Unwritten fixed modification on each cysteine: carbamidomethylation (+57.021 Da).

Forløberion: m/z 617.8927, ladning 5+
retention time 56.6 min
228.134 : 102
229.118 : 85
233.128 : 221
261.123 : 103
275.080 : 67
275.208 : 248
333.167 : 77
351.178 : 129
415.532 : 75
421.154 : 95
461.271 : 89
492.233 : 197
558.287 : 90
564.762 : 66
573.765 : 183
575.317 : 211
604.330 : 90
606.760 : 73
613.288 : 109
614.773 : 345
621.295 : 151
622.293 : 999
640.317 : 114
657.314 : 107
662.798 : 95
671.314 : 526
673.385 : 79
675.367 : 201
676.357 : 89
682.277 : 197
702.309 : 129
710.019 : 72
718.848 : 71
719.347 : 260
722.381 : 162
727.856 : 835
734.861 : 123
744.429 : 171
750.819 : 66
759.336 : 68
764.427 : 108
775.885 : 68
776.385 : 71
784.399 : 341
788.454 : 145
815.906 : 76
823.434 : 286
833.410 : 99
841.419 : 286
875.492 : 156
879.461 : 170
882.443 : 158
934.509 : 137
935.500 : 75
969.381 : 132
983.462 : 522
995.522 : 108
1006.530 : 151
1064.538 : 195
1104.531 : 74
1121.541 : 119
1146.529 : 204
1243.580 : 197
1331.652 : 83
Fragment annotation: 228.134 int. LN; 233.128 int. PY-CO; 261.123 int. PY; 275.080 int. NC; 275.208 y2; 333.167 b3-H2O; 351.178 b3; 421.154 int. CPY; 461.271 y4; 492.233 y8++; 558.287 y5-NH3; 564.762 y9-H2O++; 573.765 y9++; 575.317 y5; 613.288 y10-H2O++; 614.773 b10++; 622.293 y10++; 662.798 b11-NH3++; 671.314 b11++; 682.277 b6; 702.309 y11++; 718.848 b12-H2O++; 719.347 b12-NH3++; 722.381 y6; 727.856 b12++; 750.819 y12-NH3++; 759.336 y12++; 775.885 b13-NH3++; 776.385 b13-NH3++ 13C; 784.399 b13++; 823.434 y7; 841.419 b14++; 983.462 y8; 1146.529 y9; 1243.580 y10
Top candidate: NVHSEDFENRILLNCPYCTFNADKK via the M+1 peak [very likely]
Theoretical neutral mass: 3083.4229 Da; Matched intensity: 69%; Cleavages seen: 15 of 24; Neutral mass: 3084.427 Da (M+1 peak)

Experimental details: Sampled organism(s): Homo sapiens. His10-SUMO-2 conjugates purified in one step under denaturing conditions, digested, and analysed by label-free LC-MS/MS on a Q Exactive. Sample details: strain: U2OS; treatment: hydroxyurea; time: 2 h; extract: His10-SUMO-2 conjugate purification (denaturing). Peptides were generated by digestion with trypsin. Fragmentation was done with HCD.